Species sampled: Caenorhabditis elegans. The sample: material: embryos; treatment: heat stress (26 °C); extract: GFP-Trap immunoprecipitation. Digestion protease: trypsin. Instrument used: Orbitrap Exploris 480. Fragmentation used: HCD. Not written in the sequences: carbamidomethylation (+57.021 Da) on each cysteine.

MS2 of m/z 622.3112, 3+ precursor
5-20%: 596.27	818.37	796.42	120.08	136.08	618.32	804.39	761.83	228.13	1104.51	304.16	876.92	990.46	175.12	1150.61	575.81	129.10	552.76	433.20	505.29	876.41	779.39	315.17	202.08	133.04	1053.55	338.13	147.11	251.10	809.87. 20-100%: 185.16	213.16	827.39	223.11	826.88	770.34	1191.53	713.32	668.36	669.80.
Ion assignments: {"175.12": "y1", "304.16": "y2", "433.20": "y3", "618.32": "y5", "804.39": "y6", "990.46": "y8", "1104.51": "y9", "552.76": "y9++", "1191.53": "y10", "596.27": "y10++", "669.80": "y11++", "713.32": "y12++", "770.34": "y13++", "826.88": "y14++", "876.41": "y15++", "213.16": "b2", "761.83": "y13-NH3++", "818.37": "y14-NH3++", "185.16": "a2", "202.08": "int NS", "228.13": "int LN", "315.17": "int LNS", "120.08": "immonium F", "827.39": "y14++ 13C", "876.92": "y15++ 13C"}
Best hit: IVLNSFSNGEWGKEER [0.99]
Molecular formula: C82H125N23O27
Theoretical neutral mass: 1863.9115 Da
Mass error: +0.1 ppm
Explained intensity: 75%
Cleavages seen: 13 of 15
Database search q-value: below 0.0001
Source protein: 32 kDa beta-galactoside-binding lectin (lec-1, P36573)
Residues: 69-84